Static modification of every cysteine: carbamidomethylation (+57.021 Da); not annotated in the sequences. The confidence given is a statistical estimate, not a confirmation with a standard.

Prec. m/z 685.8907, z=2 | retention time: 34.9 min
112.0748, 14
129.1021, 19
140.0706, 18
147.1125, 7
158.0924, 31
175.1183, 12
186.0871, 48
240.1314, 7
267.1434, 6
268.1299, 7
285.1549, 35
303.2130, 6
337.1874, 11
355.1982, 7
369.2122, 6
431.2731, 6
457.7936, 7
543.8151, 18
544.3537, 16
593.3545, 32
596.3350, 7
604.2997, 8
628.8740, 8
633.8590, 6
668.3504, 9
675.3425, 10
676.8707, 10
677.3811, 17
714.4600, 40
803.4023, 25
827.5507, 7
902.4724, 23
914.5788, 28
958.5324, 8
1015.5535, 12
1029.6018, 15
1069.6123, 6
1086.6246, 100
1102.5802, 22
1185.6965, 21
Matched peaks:
129.10  y1-H2O+
147.11  y1+
158.09  a2+
186.09  b2+
267.14  b3-H2O+
268.13  b3-NH3+
285.15  b3+
303.21  y2+
431.27  y3+
457.79  y8++
543.82  y10++
544.35  y4+
593.35  y11++
628.87  y12++
677.38  precursor-NH3++
714.46  y6+
827.55  y7+
914.58  y8+
1029.60  y9+
1069.61  y10-NH3+
1086.62  y10+
1185.70  y11+
Plausible peptides:
* NAVGDSLGILQRK (confident)
Modified residues: none | Chemical formula: C58H103N19O19 | Mass error: -0.7 ppm | Matched intensity: 69% | Backbone bonds with an ion: 11 of 12 | Observed mass: 1369.767 Da | Stretches of unproven order: G8-I9

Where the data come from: The sample: run type: standard. The fragmentation method was HCD. No biological sample was used; the peptides were synthesised.